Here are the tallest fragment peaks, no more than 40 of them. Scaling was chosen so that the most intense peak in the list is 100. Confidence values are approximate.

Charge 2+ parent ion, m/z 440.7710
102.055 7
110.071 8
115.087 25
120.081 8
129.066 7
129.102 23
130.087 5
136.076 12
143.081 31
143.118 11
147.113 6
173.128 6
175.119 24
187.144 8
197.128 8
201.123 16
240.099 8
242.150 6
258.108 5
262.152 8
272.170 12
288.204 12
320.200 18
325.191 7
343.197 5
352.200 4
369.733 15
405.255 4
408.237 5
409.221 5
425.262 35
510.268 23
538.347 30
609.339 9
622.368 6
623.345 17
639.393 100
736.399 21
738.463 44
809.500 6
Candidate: AAVTLHLR
Estimated confidence: confident
Modified residues: none; Theoretical neutral mass: 879.5290 Da; Error: -1.8 ppm; Residues the ladder does not order: none
Ion assignments: {"y1": 175.119, "y2": 288.204, "y3": 425.262, "y4": 538.347, "y5": 639.393, "y5²⁺": 320.200, "y6": 738.463, "y6²⁺": 369.733, "y7": 809.500, "y7²⁺": 405.255, "b2": 143.081, "b3": 242.150, "b4": 343.197, "y3-NH3": 408.237, "y5-NH3": 622.368, "b4-H2O": 325.191, "a2": 115.087, "VT-CO internal": 173.128, "VT internal": 201.123, "TLH internal": 352.200, "imm. H": 110.071}

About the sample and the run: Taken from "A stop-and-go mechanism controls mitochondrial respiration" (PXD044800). The origin of the sample is Saccharomyces cerevisiae. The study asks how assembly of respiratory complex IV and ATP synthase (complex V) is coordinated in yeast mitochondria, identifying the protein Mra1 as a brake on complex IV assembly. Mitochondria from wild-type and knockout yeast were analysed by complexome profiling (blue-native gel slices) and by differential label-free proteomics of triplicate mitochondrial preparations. Recorded for this sample: material: mitochondria. The protease here was trypsin. The measurements were made on Orbitrap Exploris 480.